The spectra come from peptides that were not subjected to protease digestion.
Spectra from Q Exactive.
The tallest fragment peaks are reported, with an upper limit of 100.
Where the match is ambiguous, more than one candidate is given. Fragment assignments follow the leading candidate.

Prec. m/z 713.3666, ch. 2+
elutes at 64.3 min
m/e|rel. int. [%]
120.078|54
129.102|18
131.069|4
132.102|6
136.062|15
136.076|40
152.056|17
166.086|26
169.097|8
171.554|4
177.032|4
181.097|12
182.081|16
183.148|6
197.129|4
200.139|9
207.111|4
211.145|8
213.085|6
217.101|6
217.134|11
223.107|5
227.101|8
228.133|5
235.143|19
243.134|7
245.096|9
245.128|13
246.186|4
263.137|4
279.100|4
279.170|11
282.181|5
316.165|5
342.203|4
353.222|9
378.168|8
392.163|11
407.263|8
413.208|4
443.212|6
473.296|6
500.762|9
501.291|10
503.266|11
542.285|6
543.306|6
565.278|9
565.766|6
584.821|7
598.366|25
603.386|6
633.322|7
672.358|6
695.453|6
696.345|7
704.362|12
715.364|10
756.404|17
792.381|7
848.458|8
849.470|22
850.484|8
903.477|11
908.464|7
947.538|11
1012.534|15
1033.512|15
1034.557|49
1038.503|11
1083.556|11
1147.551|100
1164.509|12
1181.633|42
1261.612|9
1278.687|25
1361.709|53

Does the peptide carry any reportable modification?
Yes. Reportable: oxidation on M1.

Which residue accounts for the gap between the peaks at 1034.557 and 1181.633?
gap=147.076; residue=phenylalanine (F); residue mass=147.068

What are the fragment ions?
immonium F = 120.078; y1 = 166.086; b2-64 = 181.097; a2 = 217.101; b2 = 245.096; y2 = 279.170; b3 = 392.163; b10-18^2+ = 565.278; b10-17^2+ = 565.766; precursor-18^2+ = 704.362; y7 = 848.458; y8 = 947.538; b9 = 1033.512; y9 = 1034.557; b10-64 = 1083.556; b10 = 1147.551; y10 = 1181.633; y11 = 1278.687

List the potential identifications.
1) M[Oxidation]PFSVREGINIF - 99%

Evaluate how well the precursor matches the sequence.
Theoretical m/z 713.3634; mass error +4.5 ppm.

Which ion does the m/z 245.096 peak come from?
mz=245.096; ion=b2; description=the first 2 residues (MP), charge 1+